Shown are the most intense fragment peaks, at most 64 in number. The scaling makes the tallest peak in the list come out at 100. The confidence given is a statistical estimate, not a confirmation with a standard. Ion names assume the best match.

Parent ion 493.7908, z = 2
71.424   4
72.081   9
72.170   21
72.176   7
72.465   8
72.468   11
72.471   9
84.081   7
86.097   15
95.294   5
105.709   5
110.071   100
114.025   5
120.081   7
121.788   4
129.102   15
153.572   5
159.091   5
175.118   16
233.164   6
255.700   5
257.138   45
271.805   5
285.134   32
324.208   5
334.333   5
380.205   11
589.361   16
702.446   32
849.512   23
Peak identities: y1 at 175.118; y5 at 589.361; y6 at 702.446; y7 at 849.512; b2 at 285.134; b3-H2O at 380.205; a2 at 257.138; imm L/I at 86.097; imm H at 110.071; imm F at 120.081
Likeliest peptide: HFILLTSR
Reliability: 99%
PTMs: none
Molecular formula: C46H75N13O11
Monoisotopic mass: 985.5709 Da
Share of listed intensity explained: 67%
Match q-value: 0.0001
Protein: Uncharacterized protein (NITMOv2_3585, A0A0K2GH91)
Protein's organism: Nitrospira moscoviensis
Measured neutral mass: 985.567 Da
Order not fixed by the main ion series: L4-S7

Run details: Sample origin: Nitrospira moscoviensis. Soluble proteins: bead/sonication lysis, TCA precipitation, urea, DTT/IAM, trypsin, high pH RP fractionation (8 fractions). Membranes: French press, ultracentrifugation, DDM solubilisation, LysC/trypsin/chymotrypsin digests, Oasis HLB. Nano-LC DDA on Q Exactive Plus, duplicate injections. Digestion was done with trypsin.